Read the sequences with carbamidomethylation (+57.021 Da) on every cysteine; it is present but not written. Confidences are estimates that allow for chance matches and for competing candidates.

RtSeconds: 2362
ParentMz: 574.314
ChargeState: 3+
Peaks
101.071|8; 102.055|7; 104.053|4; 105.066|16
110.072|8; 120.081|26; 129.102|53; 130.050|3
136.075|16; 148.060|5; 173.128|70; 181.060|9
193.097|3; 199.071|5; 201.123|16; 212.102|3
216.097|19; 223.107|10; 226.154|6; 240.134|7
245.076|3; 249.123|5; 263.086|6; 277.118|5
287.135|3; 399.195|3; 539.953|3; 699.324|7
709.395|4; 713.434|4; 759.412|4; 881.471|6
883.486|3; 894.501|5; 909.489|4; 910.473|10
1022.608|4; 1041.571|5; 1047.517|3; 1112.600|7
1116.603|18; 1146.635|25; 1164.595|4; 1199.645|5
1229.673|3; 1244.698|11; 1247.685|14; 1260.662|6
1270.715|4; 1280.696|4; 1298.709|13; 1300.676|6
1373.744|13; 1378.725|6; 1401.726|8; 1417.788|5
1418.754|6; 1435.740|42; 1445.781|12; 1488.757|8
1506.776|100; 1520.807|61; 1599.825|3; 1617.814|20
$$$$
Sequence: TVFEKPKEGPAKSVFG
Posterior probability: 0.90
Modifications: none
Calculated mass: 1719.9196 Da
Backbone bonds with an ion: 5 of 15
Protein match: Musculoskeletal embryonic nuclear protein 1 (Mustn1, Q99JI1)
Location: 67-82
Protein's organism: Mus musculus
Precursor neutral mass: 1719.920 Da
Order taken from the database: T1-V2, P6-V14, F15-G16
Assignments: 102.055 = imm. E, 120.081 = imm. F, 173.128 = a2, 201.123 = b2, 223.107 = y2, 1116.603 = y11, 1244.698 = y12, 1373.744 = y13, 1520.807 = y14

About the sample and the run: This one is from Mus musculus. Digestion enzyme: none used. Analysis was carried out on Q Exactive.